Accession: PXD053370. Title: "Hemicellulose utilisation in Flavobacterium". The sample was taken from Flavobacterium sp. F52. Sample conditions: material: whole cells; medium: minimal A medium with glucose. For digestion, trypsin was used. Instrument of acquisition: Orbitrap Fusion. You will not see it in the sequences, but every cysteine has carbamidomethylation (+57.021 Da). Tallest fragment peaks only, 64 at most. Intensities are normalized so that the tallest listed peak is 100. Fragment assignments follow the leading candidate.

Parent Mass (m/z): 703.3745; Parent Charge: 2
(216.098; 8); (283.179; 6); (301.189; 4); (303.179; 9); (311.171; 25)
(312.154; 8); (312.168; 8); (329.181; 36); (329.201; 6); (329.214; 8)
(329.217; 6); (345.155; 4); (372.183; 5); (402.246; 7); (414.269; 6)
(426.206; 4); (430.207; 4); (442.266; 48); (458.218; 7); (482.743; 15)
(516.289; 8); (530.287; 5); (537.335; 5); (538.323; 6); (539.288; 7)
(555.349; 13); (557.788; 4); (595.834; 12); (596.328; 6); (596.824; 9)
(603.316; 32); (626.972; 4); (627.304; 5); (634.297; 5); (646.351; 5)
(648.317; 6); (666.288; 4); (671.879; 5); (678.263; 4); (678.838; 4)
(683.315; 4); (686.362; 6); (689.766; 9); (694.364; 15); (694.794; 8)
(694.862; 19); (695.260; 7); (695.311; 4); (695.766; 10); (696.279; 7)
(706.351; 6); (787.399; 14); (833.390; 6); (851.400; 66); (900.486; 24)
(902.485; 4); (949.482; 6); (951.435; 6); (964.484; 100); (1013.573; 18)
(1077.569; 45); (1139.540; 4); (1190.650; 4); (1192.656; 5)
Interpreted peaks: 303.18 y3, 402.25 y4, 516.29 y5, 603.32 y6, 851.40 y8, 426.21 y8 2+, 964.48 y9, 482.74 y9 2+, 1077.57 y10, 539.29 y10 2+, 1190.65 y11, 595.83 y11 2+, 646.35 y12 2+, 216.10 b2, 329.18 b3, 442.27 b4, 555.35 b5, 686.36 y7-H2O, 787.40 y8-CH4SO, 833.39 y8-H2O, 900.49 y9-CH4SO, 1013.57 y10-CH4SO, 530.29 y10-H2O 2+, 311.17 b3-H2O, 312.15 b3-NH3, 537.34 b5-H2O, 538.32 b5-NH3, 301.19 a3, 414.27 a4, 694.36 parent-H2O 2+, 694.86 parent-NH3 2+
Assignment: NTIIIM[Oxidation]TSNVGAR
Assignment confidence: 0.99
Lower-ranked matches: nothing close
Elemental formula: C58H104N18O20S; Calculated mass: 1404.7395 Da; Precursor mass error: -3.6 ppm; Residues whose order the peaks leave open: M6-T7, G11-R13